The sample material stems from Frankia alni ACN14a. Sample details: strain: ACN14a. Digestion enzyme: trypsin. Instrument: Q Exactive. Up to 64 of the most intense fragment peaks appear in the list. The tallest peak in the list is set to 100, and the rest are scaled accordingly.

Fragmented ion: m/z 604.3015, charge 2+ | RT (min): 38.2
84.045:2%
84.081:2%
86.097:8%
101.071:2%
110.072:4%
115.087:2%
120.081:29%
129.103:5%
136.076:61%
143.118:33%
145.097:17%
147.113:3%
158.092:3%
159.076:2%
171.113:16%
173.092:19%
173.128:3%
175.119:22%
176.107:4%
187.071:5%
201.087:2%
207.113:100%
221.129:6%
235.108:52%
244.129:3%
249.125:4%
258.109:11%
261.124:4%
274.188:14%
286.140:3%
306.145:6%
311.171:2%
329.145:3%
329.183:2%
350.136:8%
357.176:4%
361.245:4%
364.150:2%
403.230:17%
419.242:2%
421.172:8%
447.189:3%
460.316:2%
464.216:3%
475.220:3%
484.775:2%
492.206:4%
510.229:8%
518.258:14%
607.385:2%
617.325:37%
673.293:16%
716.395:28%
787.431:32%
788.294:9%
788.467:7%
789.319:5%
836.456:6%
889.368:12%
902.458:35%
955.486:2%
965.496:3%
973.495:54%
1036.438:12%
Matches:
#1 AYADAVVDEVR (confidence 99%)
Elemental formula: C52H82N14O19
Monoisotopic mass: 1206.5881 Da
Explained intensity: 66%
Bonds covered: 9 of 10
Protein: Alpha,alpha-trehalose-phosphate synthase [UDP-forming] 1 (Trehalose-6-phosphate synthase) (UDP-glucose-glucosephosphate glucosyltransferase) (FRAAL2283, Q0RNF6)
Position in protein: 153-163
Protein's organism: Frankia alni
Observed mass: 1206.588 Da
Peaks accounted for: 84.045 [imm. E-H2O]; 136.076 [imm. Y]; 158.092 [y_1-NH3+]; 159.076 [int. AD-CO]; 175.119 [y_1+]; 187.071 [int. AD]; 207.113 [a_2+]; 235.108 [b_2+]; 258.109 [int. ADA]; 274.188 [y_2+]; 286.140 [int. DAV]; 306.145 [b_3+]; 350.136 [int. YAD]; 357.176 [int. ADAV]; 403.230 [y_3+]; 421.172 [b_4+]; 464.216 [a_5+]; 492.206 [b_5+]; 518.258 [y_4+]; 617.325 [y_5+]; 716.395 [y_6+]; 787.431 [y_7+]; 902.458 [y_8+]; 955.486 [y_9-H2O+]; 973.495 [y_9+]
Further peaks fit a co-eluting peptide: AVFTDYGYDR/2 at m/z 603.77, with 171.113 [b_2+]; 510.229 [y_4+]; 673.293 [y_5+]; 889.368 [y_7+]; 1036.438 [y_8+]